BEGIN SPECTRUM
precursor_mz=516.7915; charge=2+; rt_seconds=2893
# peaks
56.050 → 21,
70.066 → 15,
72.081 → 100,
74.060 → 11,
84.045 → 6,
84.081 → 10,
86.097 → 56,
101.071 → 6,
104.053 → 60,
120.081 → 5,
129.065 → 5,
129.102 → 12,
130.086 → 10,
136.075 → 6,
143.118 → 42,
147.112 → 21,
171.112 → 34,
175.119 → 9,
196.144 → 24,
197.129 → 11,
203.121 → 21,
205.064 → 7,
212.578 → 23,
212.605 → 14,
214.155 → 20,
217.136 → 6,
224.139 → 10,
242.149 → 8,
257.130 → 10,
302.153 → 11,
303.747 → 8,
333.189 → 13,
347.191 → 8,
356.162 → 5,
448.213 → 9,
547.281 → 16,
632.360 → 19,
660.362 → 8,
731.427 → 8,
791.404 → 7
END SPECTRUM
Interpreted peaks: [(72.081, "immonium V"), (74.060, "immonium T"), (84.045, "immonium E-H2O"), (84.081, "immonium K-NH3"), (86.097, "immonium L/I"), (104.053, "immonium M"), (129.102, "y1-H2O"), (130.086, "y1-NH3"), (143.118, "a2"), (147.112, "y1"), (171.112, "b2"), (302.153, "b3"), (347.191, "y3"), (632.360, "y6"), (731.427, "y7")]
Ranking: {"VAMVATLAEK": "secure"}
Formula: C45H81N11O14S; Monoisotopic mass: 1031.5685 Da; Mass error: -0.1 ppm; Matched intensity: 59%; Measured neutral mass: 1031.568 Da; Residues whose order the peaks leave open: V1-A2, A5-L7, A8-E9

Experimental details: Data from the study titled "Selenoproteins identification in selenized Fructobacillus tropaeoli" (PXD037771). The sample was prepared from Fructobacillus tropaeoli. Conditions of this sample: strain: CRL 2034; material: cell-free extract; medium: MRSf; time: 24 h growth; extract: size-exclusion chromatography selenium peak fraction, trypsin digest. Proteolysis: trypsin. The spectra come from Q Exactive HF, and fragmentation was by HCD.